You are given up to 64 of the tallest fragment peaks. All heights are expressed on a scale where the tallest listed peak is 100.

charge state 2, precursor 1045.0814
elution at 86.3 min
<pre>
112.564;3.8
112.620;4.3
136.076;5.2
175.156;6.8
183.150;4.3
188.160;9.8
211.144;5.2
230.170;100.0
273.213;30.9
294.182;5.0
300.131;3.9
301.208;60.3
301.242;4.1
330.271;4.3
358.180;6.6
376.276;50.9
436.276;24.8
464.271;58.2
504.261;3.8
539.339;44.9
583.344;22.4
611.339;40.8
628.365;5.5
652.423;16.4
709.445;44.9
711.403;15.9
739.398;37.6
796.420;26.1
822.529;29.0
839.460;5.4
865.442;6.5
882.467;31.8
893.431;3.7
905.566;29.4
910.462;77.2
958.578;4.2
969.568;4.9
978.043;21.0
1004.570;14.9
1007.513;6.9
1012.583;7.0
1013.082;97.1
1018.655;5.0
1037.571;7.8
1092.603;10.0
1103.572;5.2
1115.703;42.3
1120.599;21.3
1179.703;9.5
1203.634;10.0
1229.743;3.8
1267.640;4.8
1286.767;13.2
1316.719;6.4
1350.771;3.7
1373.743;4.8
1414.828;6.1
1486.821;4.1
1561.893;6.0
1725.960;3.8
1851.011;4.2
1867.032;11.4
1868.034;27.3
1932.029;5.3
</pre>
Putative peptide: [TMT6plex]-AYFQGNPLM[Oxidation]LGLYK[TMT6plex] (99%)
PTMs: a TMT 6/10/11-plex tag on the N-terminus, oxidation on M9 and a TMT 6/10/11-plex tag on K14 | Elemental formula: C93[13C]8H155N19[15N]2O24S | Precursor mass error: -0.1 ppm | Share of listed intensity explained: 86% | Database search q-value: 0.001 | Order not shown by the fragments: none
Annotated peaks: 230.170 (intact tag), 1013.082 (prec-CH4SO++), 910.462 (b6), 301.208 (b1), 464.271 (b2), 376.276 (y1), 709.445 (y4), 539.339 (y2), 1115.703 (y8-CH4SO), 611.339 (b3), 739.398 (b4), 882.467 (a6), 273.213 (a1), 905.566 (y6-CH4SO), 822.529 (y5), 796.420 (b5), 436.276 (a2), 583.344 (a3), 1120.599 (b8), 652.423 (y3), 711.403 (a4), 1286.767 (y10-CH4SO), 1092.603 (a8), 1203.634 (b9-CH4SO), 1179.703 (y8), 1007.513 (b7), 358.180 (int PLM[Oxidation]), 1316.719 (b10-CH4SO), 1414.828 (y11-CH4SO), 1561.893 (y12-CH4SO), 136.076 (Y immonium), 211.144 (int PL), 1103.572 (b8-NH3), 1018.655 (y7-CH4SO), 969.568 (y6), 1373.743 (b11-CH4SO), 1267.640 (b9), 183.150 (int PL-CO), 1486.821 (b12-CH4SO), 300.131 (int QGN), 1229.743 (y9-CH4SO), 893.431 (b6-NH3), 1350.771 (y10)

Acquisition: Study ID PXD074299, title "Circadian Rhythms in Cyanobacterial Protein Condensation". Sample source (organism): Synechococcus elongatus PCC 7942 = FACHB-805. Recorded for this sample: strain: PCC 7942; time: dusk; extract: soluble supernatant fraction. Digestion: trypsin. Fragmentation by HCD; spectra measured on Orbitrap Fusion Lumos.